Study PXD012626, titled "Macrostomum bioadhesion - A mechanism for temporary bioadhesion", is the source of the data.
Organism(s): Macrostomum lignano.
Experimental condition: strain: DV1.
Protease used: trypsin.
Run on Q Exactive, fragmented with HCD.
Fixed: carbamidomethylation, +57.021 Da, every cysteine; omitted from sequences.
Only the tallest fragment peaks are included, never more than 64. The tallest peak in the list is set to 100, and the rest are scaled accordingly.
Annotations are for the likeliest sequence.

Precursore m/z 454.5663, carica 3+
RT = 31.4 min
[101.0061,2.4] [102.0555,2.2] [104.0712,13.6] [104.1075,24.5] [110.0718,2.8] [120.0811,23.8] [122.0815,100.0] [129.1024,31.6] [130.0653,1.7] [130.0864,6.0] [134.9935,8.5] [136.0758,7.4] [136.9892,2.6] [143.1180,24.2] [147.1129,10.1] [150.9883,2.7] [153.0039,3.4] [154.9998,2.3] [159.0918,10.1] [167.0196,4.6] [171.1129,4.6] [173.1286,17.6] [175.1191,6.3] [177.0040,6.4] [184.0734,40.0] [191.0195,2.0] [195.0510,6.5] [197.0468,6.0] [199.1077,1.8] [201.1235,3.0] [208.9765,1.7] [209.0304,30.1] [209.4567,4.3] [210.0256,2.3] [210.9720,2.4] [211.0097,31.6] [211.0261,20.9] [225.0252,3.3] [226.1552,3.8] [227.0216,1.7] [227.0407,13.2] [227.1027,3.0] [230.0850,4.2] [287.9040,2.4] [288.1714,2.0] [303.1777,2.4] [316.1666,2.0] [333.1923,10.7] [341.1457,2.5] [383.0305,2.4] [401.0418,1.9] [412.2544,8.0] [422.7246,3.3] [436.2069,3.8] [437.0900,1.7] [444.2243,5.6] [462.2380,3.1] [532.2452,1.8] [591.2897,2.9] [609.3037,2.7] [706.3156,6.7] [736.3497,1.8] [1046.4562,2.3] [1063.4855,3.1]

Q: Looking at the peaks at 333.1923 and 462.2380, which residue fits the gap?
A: The spacing of 129.0457 matches glutamate (E), whose residue mass is 129.0426.

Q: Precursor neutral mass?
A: A neutral mass of 1360.677 Da follows from (m/z − 1.00728) × 3.

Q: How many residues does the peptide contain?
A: 11 residues.

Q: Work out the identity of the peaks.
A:
147.1129  y1
333.1923  y2
462.2380  y3
609.3037  y4
1063.4855  y8
532.2452  y8^2
171.1129  b2
129.1024  y1-H2O
130.0864  y1-NH3
316.1666  y2-NH3
444.2243  y3-H2O
591.2897  y4-H2O
706.3156  y5-NH3
1046.4562  y8-NH3
143.1180  a2
341.1457  PEN internal
102.0555  immonium E
120.0811  immonium F
159.0918  immonium W

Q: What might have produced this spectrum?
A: AVKPENNFEWK, almost certain, 99%

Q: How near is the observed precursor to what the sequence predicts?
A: Theoretical m/z 454.5665; mass error -0.4 ppm.

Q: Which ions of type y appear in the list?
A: y1, y2, y3, y4 and y8.